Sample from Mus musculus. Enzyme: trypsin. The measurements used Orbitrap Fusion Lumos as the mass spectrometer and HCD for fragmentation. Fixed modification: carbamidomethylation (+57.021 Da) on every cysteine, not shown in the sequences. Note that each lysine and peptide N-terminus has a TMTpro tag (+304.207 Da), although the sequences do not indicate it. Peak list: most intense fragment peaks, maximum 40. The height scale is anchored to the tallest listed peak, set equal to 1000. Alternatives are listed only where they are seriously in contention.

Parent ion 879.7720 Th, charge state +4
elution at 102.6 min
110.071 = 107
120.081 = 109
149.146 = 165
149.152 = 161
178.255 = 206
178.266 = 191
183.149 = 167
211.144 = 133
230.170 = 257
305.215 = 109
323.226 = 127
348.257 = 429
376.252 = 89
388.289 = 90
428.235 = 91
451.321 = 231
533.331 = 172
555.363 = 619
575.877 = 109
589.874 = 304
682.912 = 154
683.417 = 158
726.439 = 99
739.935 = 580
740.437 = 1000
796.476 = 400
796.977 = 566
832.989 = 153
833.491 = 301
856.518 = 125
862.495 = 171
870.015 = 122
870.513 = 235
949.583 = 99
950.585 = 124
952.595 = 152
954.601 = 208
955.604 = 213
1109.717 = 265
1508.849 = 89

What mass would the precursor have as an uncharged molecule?
The calculation (m/z − 1.00728) × 4 returns 3515.059 Da.

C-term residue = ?
K, that is, lysine.

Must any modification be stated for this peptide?
No, there is none to report.

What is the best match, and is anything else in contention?
AKAEGLWNLFLPLETDPEKK, probability 0.99

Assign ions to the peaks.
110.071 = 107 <?>
120.081 = 109 <immonium F>
149.146 = 165 <?>
149.152 = 161 <?>
178.255 = 206 <?>
178.266 = 191 <?>
183.149 = 167 <?>
211.144 = 133 <?>
230.170 = 257 <?>
305.215 = 109 <cleaved tag>
323.226 = 127 <?>
348.257 = 429 <a1>
376.252 = 89 <b1>
388.289 = 90 <?>
428.235 = 91 <?>
451.321 = 231 <y1>
533.331 = 172 <b5 2+>
555.363 = 619 <y4 2+>
575.877 = 109 <?>
589.874 = 304 <b6 2+>
682.912 = 154 <b7 2+>
683.417 = 158 <b7 2+ M+1>
726.439 = 99 <?>
739.935 = 580 <b8 2+>
740.437 = 1000 <b8 2+ M+1>
796.476 = 400 <b9 2+>
796.977 = 566 <b9 2+ M+1>
832.989 = 153 <y9 2+>
833.491 = 301 <y9 2+ M+1>
856.518 = 125 <?>
862.495 = 171 <?>
870.015 = 122 <b10 2+>
870.513 = 235 <b10 2+ M+1>
949.583 = 99 <?>
950.585 = 124 <?>
952.595 = 152 <?>
954.601 = 208 <?>
955.604 = 213 <?>
1109.717 = 265 <y4>
1508.849 = 89 <?>

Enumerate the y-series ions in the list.
y1, y4 and y9.

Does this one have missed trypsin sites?
2; cleavage was missed after K2 and K19.

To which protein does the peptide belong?
Acyl-CoA dehydrogenase family member 10 (Acad10, Q8K370), residues 708 to 727 (not unique: other genes encoding it, 1).